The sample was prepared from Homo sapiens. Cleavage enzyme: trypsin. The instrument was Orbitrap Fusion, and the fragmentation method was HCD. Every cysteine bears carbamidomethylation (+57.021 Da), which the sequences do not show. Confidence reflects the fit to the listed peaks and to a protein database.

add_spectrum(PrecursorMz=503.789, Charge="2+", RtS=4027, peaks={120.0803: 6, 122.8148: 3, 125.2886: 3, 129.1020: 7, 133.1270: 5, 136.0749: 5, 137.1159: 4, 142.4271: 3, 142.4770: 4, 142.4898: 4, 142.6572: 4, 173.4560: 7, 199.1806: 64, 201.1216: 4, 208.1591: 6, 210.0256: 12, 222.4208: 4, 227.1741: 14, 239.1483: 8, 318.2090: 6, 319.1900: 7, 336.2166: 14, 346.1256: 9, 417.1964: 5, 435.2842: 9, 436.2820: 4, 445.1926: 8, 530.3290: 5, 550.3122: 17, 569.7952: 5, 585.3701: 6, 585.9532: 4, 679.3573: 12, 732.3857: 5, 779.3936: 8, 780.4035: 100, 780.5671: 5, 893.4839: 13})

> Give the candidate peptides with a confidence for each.
LITEDVQGK[+4.0251]
Certainty: 0.99

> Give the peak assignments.
ion	m/z
y1-H2O	133.1270
a2	199.1806
y2	208.1591
b2	227.1741
y3-H2O	318.2090
y3-NH3	319.1900
y3	336.2166
int TED	346.1256
y4	435.2842
int TEDV	445.1926
y5	550.3122
y6	679.3573
y7	780.4035
y8	893.4839

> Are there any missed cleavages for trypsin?
Missed cleavages: none.

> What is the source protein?
Small ribosomal subunit protein eS1 (RPS3A, P61247), residues 86 to 94.

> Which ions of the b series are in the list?
b2.